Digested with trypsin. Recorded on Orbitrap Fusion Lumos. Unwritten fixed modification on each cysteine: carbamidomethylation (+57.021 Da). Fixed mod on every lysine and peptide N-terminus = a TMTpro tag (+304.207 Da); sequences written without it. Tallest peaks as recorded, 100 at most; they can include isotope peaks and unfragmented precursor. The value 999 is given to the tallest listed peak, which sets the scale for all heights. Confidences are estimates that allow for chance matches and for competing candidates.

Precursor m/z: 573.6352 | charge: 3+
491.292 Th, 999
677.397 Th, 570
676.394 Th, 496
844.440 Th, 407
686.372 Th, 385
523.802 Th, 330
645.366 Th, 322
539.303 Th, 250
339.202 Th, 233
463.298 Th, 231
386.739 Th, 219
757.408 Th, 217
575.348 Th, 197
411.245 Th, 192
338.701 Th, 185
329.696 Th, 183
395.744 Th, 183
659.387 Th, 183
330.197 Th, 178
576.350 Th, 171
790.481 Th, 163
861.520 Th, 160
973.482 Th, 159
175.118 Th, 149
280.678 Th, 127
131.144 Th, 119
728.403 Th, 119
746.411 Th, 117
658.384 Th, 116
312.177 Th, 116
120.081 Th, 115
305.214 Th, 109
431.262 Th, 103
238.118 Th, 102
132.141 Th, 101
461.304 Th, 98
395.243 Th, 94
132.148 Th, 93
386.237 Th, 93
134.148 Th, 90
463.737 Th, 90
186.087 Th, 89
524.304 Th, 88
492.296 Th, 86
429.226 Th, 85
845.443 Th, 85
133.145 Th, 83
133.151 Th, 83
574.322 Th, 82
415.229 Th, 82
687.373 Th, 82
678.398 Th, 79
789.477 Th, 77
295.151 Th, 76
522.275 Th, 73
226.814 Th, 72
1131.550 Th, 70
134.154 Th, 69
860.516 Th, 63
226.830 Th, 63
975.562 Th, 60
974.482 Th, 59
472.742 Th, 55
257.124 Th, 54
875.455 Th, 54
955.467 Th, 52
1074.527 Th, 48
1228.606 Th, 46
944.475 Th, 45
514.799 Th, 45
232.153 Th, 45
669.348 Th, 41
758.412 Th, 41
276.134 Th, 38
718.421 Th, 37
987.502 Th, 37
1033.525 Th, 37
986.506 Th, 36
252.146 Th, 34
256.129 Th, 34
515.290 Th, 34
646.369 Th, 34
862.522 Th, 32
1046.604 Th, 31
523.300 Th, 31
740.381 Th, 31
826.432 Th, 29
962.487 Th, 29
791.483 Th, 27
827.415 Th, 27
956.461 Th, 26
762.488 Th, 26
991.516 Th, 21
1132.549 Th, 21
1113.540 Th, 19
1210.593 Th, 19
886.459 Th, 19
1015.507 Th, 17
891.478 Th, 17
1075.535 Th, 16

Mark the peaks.
  175.118 y1 +R
  312.177 y2 +H
  411.245 y3 +V
  539.303 y4 +Q
  686.372 y5 +F
  757.408 y6 +A
  844.440 y7 +S
  973.482 y8 +E
  1074.527 y9 +T
  1131.550 y10 +G
  1228.606 y11 +P
  491.292 b1 +W
  645.366 b3 +PG
  746.411 b4 +T
  875.455 b5 +E
  962.487 b6 +S
  1033.525 b7 +A
  295.151 y2-NH3
  522.275 y4-NH3
  669.348 y5-NH3
  740.381 y6-NH3
  826.432 y7-H2O
  827.415 y7-NH3
  955.467 y8-H2O
  1113.540 y10-H2O
  1210.593 y11-H2O
  728.403 b4-H2O
  944.475 b6-H2O
  1015.507 b7-H2O
  463.298 a1
  718.421 a4
  238.118 int(PGT-H2O)
  256.129 int(PGT)
  276.134 int(FQ)
  120.081 Imm-F
  305.214 tag ion
  131.144 tag reporter
  132.141 tag reporter
  132.148 tag reporter
  133.145 tag reporter
  133.151 tag reporter
  134.148 tag reporter
  134.154 tag reporter
  492.296 b1 isotope
  646.369 b3 isotope
  687.373 y5 isotope
  758.412 y6 isotope
  845.443 y7 isotope
  974.482 y8 isotope
  1075.535 y9 isotope
  1132.549 y10 isotope

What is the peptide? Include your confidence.
* WPGTESAFQVHR (99%)

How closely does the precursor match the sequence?
Against the calculated m/z of 573.6360, the error is -1.3 ppm.

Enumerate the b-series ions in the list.
b1, b3, b4, b5, b6 and b7.